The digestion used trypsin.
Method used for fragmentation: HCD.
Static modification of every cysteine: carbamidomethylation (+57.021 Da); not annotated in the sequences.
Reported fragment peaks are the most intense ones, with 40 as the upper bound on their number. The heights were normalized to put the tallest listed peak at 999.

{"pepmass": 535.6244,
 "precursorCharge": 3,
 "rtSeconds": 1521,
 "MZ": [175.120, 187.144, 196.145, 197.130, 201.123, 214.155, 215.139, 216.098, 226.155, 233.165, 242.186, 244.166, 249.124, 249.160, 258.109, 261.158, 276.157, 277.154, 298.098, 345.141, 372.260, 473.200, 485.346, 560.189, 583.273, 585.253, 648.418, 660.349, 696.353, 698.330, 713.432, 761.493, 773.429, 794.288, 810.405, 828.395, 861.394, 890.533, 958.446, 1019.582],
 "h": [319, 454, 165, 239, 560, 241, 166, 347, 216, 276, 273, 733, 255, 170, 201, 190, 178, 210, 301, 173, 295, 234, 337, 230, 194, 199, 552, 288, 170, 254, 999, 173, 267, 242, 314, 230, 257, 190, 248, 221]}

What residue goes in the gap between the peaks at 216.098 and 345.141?
The gap is 129.043, which matches glutamate (E), residue mass 129.043.

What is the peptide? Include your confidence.
TNEQIEEIYLKPK - 0.99

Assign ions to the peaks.
mz,ion
244.166,y2
216.098,b2
485.346,y4
372.260,y3
473.200,b4
1019.582,y8
226.155,y2-H2O
890.533,y7
345.141,b3
761.493,y6